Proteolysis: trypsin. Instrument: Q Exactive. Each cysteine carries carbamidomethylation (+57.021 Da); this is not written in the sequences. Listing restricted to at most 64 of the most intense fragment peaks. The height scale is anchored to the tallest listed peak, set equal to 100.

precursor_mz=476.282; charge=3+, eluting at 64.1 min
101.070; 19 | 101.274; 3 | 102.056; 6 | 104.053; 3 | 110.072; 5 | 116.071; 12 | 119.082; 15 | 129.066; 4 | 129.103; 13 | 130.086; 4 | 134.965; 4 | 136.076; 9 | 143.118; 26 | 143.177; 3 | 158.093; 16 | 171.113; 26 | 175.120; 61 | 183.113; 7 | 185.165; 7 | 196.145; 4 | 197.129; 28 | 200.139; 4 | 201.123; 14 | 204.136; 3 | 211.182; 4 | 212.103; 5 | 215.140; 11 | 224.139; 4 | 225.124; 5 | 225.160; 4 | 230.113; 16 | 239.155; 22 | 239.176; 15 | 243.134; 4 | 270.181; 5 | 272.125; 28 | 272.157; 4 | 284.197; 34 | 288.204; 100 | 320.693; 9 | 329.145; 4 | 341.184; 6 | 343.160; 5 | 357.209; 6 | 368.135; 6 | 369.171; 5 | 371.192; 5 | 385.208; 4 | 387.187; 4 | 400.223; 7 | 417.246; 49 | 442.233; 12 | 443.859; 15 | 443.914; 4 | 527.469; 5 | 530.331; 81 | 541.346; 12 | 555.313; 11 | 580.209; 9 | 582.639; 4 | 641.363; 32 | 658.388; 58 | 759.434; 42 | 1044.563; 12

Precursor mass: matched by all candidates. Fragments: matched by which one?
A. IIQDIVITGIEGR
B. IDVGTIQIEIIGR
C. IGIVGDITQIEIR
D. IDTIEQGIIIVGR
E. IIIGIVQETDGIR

C, namely IGIVGDITQIEIR. Count the b and y ions that match: 1 for A, 2 for B, 10 for C, 1 for D and 2 for E.

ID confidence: 0.99
Identified fragments:
y1	175.120
y2	288.204
y3	417.246
y4	530.331
y5	658.388
y6	759.434
y9	1044.563
b2	171.113
b3	284.197
b6	555.313
y1-NH3	158.093
y3-NH3	400.223
y5-NH3	641.363
y5-H2O++	320.693
a2	143.118
int IT-H2O	197.129
int TQ-H2O	212.103
int IT	215.140
int IE-H2O	225.124
int TQ	230.113
int IE	243.134
int GIV	270.181
int VGD	272.125
int QIE	371.192
int IVGD	385.208
int GDIT	387.187
immonium Q	101.070
immonium E	102.056